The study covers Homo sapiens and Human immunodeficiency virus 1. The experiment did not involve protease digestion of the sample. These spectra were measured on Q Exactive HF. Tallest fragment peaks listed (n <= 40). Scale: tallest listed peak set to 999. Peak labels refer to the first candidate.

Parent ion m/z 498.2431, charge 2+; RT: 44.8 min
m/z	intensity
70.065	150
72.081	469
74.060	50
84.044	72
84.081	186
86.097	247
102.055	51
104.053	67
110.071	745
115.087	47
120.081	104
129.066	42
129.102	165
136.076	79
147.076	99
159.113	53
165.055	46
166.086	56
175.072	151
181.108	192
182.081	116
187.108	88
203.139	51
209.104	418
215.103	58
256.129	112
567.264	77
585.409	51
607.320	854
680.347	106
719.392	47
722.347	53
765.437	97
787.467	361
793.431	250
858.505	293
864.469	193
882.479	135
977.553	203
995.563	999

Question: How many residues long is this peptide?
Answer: It has 9 residues.

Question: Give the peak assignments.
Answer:
y1 +F	166.086
y5	607.320
y6 +D	722.347
b2 +SS	175.072
b3-H2O	256.129
a2	147.076
immonium P	70.065
immonium V	72.081
immonium T	74.060
immonium F	120.081

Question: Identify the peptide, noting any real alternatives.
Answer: SSVDPRSTF - high
Another precursor seems to contribute: HASDRIIAL (2+), giving y2 203.139, b2 209.104, b5 567.264, y5 585.409, b6 680.347, y7 787.467, b7 793.431, y8 858.505, b8 864.469